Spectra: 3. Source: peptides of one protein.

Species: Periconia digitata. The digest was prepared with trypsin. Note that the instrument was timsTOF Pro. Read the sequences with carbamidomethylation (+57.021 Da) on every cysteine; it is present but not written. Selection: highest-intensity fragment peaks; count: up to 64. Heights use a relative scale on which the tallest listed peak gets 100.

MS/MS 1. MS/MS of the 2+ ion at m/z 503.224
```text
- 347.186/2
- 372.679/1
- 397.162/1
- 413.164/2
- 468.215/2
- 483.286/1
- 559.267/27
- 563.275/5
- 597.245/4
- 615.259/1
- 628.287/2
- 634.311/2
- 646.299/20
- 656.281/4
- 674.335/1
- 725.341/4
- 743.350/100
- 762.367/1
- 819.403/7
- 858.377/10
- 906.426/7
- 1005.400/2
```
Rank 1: FDPSPDAEK, 0.99
Assigned peaks: 347.186 -> y3; 413.164 -> int(PDAE); 559.267 -> y5; 597.245 -> int(PSPDAE); 628.287 -> y6-H2O; 646.299 -> y6; 725.341 -> y7-H2O; 743.350 -> y7; 858.377 -> y8

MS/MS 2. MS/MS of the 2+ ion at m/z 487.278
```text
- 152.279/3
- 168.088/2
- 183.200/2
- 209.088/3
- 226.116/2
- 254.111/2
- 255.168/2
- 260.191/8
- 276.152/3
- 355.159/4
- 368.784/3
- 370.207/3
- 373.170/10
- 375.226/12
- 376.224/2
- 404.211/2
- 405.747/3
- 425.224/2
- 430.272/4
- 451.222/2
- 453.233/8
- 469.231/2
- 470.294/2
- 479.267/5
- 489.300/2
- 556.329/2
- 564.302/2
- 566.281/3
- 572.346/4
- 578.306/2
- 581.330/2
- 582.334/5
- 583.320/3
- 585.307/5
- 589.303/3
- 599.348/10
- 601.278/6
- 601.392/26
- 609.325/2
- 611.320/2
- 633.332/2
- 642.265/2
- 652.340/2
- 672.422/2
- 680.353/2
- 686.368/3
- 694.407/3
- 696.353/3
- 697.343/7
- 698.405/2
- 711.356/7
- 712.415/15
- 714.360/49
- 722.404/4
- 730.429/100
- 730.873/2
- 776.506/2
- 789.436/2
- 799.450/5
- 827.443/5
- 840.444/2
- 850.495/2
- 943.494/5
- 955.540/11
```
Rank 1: DKEIIDLK, 0.95
Assigned peaks: 226.116 -> b2-H2O; 355.159 -> b3-H2O; 373.170 -> b3; 375.226 -> y3; 469.231 -> b4-NH3; 470.294 -> y4-H2O; 581.330 -> b5-H2O; 599.348 -> b5; 601.392 -> y5; 686.368 -> a6; 696.353 -> b6-H2O; 697.343 -> b6-NH3; 712.415 -> y6-H2O; 714.360 -> b6; 730.429 -> y6; 799.450 -> a7; 827.443 -> b7

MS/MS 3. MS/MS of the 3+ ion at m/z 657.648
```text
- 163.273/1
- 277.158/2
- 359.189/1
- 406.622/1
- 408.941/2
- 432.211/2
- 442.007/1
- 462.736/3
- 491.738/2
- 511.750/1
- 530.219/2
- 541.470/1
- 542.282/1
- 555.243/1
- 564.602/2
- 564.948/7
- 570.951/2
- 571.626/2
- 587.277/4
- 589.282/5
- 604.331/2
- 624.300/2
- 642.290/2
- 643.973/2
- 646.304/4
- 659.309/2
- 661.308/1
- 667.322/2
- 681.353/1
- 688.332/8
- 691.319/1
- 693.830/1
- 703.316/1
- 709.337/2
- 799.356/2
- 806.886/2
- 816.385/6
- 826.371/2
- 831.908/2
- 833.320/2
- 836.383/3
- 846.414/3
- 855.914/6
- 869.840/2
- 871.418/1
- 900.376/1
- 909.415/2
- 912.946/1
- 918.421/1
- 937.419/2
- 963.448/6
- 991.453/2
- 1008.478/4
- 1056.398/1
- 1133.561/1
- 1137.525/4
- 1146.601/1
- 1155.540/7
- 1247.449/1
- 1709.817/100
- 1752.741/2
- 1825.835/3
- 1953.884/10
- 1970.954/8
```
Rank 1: FNPNVHEAVFQTPMPDK, 0.99
Assigned peaks: 359.189 -> y3; 555.243 -> b5-NH3; 587.277 -> y5; 688.332 -> y6; 691.319 -> b6-H2O; 709.337 -> b6; 799.356 -> y7-NH3; 806.886 -> b14(2+); 816.385 -> y7; 846.414 -> b15-H2O(2+); 909.415 -> b8; 963.448 -> y8; 991.453 -> b9-NH3; 1008.478 -> b9; 1133.561 -> y10; 1137.525 -> b10-H2O; 1155.540 -> b10; 1709.817 -> b15

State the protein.
GrpE protein homolog (PDIGIT_LOCUS12361, A0A9W4UN33).

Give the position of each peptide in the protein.
DKEIIDLK (78-85), FDPSPDAEK (175-183), FNPNVHEAVFQTPMPDK (184-200).

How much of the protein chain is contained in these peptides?
Covered: 34 of 231 residues = 15%.